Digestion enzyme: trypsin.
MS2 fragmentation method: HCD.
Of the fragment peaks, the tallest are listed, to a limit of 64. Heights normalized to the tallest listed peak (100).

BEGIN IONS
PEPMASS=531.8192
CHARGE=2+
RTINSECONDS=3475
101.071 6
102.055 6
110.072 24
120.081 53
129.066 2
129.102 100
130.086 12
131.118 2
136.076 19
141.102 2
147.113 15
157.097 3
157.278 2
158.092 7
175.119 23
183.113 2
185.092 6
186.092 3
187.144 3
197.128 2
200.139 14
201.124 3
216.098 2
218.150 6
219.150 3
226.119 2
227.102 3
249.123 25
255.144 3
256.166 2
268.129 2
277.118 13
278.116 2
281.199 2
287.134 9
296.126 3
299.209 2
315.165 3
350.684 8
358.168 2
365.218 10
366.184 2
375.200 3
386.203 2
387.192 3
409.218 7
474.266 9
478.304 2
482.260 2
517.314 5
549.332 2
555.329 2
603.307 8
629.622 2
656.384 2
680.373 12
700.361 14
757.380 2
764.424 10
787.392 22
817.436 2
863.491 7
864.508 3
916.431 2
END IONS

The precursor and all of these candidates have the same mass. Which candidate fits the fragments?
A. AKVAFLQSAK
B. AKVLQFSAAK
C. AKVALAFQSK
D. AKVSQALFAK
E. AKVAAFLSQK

Answer D: AKVSQALFAK.

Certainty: 0.99
Explained peaks: 101.071 imm Q, 120.081 imm F, 129.102 y1-H2O+, 130.086 y1-NH3+, 147.113 y1+, 183.113 b2-NH3+, 200.139 b2+, 201.124 y2-NH3+, 218.150 y2+, 281.199 b3-H2O+, 287.134 int. SQA, 299.209 b3+, 315.165 int. VSQ, 365.218 y3+, 386.203 int. VSQA, 478.304 y4+, 549.332 y5+, 764.424 y7+, 863.491 y8+